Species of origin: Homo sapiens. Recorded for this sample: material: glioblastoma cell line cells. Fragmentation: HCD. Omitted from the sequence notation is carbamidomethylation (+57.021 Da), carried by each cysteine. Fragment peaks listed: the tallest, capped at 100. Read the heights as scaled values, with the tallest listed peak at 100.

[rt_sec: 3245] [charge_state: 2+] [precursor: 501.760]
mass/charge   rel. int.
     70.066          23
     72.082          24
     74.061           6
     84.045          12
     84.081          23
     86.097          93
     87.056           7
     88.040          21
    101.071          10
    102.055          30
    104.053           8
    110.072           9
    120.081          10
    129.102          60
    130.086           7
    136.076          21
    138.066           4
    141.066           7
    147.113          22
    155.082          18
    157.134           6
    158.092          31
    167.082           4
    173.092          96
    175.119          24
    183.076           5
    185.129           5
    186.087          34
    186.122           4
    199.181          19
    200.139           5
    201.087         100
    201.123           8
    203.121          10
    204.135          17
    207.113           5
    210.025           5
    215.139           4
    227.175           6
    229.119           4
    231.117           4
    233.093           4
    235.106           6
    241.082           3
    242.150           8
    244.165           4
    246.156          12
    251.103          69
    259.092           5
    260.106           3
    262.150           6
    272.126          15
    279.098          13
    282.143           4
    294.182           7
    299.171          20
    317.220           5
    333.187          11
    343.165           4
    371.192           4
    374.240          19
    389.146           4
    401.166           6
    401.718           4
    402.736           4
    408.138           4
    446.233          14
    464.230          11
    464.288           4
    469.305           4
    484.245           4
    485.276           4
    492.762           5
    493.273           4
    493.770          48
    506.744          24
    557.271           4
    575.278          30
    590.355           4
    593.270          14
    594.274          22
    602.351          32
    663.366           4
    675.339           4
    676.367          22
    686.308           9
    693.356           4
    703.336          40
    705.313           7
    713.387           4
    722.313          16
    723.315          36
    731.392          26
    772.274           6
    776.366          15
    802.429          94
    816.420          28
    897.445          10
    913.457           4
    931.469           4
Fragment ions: 147.113 y1, 204.135 y2, 317.220 y3, 374.240 y4, 602.351 y6, 731.392 y7, 802.429 y8, 401.718 y8++, 931.469 y9, 201.087 b2, 272.126 b3, 401.166 b4, 686.308 b7, 129.102 y1-H2O, 130.086 y1-NH3, 186.122 y2-H2O, 485.276 y5-H2O, 713.387 y7-H2O, 913.457 y9-H2O, 183.076 b2-H2O, 173.092 a2, 72.082 immonium V, 84.045 immonium E-H2O, 84.081 immonium K-NH3, 86.097 immonium L/I, 102.055 immonium E
Hits:
1. AQ(deam)AEVEGLGK 99%
Modified residues: deamidation on Q2 | Calculated mass: 1001.5029 Da | Explained intensity: 45% | Protein: Plectin (PLEC, Q15149) | Location: 1166-1175 | Order not shown by the fragments: V5-E6